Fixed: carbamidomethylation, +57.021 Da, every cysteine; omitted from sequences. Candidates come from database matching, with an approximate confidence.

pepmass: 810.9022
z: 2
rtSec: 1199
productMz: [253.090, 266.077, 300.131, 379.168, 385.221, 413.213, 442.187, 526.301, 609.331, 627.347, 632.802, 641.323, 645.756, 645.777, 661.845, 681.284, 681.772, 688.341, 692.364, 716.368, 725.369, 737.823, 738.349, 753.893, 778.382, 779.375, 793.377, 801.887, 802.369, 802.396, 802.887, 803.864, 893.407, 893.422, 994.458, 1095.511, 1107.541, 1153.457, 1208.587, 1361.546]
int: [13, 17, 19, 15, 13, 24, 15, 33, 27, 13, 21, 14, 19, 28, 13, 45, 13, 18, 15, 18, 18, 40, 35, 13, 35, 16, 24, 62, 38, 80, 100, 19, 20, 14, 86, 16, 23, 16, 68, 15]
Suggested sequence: NGQITITDHDHIEK
P(correct): 99%
Other contenders: none found
Chemical formula: C68H109N21O25 | Mass error: -0.3 ppm | Bonds covered: 10 of 13 | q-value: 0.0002
Fragment matches:
b3: 300.131
a4: 385.221
b4: 413.213
y4: 526.301
b6-H2O: 609.331
b6: 627.347
y5: 641.323
y12-H2O^2: 716.368
y12^2: 725.369
y13^2: 753.893
y6: 778.382
precursor-H2O^2: 801.887
precursor-NH3^2: 802.396
y7: 893.407
y8: 994.458
b10: 1095.511
y9: 1107.541
y10: 1208.587

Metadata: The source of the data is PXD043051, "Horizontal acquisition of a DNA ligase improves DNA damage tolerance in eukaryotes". Source organism: Adineta vaga. Conditions of this sample: material: whole animal soluble protein extract. The proteins underwent trypsin digestion. Spectra were acquired on timsTOF Pro.